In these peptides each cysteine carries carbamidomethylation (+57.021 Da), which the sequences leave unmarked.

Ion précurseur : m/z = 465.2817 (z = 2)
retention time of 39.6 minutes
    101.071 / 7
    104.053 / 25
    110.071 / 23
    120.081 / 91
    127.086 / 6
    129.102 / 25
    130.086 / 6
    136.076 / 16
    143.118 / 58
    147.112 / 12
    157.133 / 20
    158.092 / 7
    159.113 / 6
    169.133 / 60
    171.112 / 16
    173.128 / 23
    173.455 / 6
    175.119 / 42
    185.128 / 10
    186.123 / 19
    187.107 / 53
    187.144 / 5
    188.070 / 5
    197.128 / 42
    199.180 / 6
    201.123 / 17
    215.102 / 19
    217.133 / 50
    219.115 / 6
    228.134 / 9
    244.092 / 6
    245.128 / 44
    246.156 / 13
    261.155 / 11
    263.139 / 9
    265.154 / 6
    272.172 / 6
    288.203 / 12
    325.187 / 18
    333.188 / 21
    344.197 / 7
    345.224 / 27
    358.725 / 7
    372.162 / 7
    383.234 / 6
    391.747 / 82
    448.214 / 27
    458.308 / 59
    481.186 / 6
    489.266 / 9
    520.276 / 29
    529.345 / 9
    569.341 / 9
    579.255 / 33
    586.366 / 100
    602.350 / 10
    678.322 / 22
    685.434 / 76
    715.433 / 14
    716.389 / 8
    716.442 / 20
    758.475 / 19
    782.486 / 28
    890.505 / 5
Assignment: FPVQLVAR [99%]
Monoisotopic mass: 928.5494 Da
Error: -0.6 ppm
Cleavages seen: 7 of 7
Fragment ions:
- 586.366: y5
- 120.081: Imm-F
- 391.747: y7²⁺
- 685.434: y6
- 169.133: int. PV-CO
- 458.308: y4
- 143.118: int. VA-CO
- 217.133: a2
- 245.128: b2
- 175.119: y1
- 197.128: int. PV
- 782.486: y7
- 345.224: y3
- 325.187: int. PVQ
- 171.112: int. VA
- 246.156: y2
- 228.134: int. VQ
- 569.341: y5-NH3
- 344.197: b3
- 101.071: Imm-Q
- 158.092: y1-NH3
- 383.234: y7-NH3²⁺

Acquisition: Digestion protease: trypsin. These are HCD spectra acquired on Orbitrap Fusion.